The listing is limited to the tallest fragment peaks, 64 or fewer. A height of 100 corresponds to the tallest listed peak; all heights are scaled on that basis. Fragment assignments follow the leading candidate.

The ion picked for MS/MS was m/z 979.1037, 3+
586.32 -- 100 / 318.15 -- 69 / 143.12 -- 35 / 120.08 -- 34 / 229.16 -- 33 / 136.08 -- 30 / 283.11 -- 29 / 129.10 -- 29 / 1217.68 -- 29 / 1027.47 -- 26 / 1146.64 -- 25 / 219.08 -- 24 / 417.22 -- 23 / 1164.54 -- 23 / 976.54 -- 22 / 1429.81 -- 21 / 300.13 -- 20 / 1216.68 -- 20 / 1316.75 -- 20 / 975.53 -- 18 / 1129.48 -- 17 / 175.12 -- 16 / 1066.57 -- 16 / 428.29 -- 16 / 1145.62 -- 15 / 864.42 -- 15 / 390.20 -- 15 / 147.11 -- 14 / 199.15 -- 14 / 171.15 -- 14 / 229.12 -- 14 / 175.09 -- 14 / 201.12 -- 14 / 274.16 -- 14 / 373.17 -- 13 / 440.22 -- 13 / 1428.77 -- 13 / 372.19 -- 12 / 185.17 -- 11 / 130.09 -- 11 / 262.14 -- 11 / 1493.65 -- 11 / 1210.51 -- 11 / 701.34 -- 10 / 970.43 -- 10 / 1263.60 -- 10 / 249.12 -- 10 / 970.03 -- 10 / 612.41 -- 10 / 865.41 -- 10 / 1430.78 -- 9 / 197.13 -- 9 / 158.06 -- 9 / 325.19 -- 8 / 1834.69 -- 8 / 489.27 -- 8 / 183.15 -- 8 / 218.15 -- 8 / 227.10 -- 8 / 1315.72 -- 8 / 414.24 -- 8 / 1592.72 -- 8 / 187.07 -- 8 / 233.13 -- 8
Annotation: 586.32 y5 | 318.15 b2 | 120.08 immonium F | 136.08 immonium Y | 129.10 y1-H2O | 1027.47 y8 | 417.22 b3 | 1164.54 y9 | 300.13 b2-H2O | 864.42 y7 | 390.20 y3 | 147.11 y1 | 199.15 internal VV | 171.15 internal VV-CO | 229.12 internal EV | 201.12 internal EV-CO | 373.17 y3-NH3 | 440.22 internal DPVQ | 372.19 y3-H2O | 130.09 y1-NH3 | 262.14 y2 | 1493.65 y12 | 1210.51 y20 2+ | 701.34 y6 | 1263.60 y10 | 197.13 internal PV | 325.19 internal PVQ | 489.27 y4 | 1592.72 y13
Top candidate: VW[+31.9898]VVYGFNGC[+57.0215]EVDDVHYYDPVQDK - 90%
Formula: C133H183N31O43S | Theoretical neutral mass: 2934.2807 Da | Mass error: +2.9 ppm | Cleavages seen: 15 of 23

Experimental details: Organism(s): Arabidopsis thaliana. Protease for the digest: trypsin. Instrument: Q Exactive.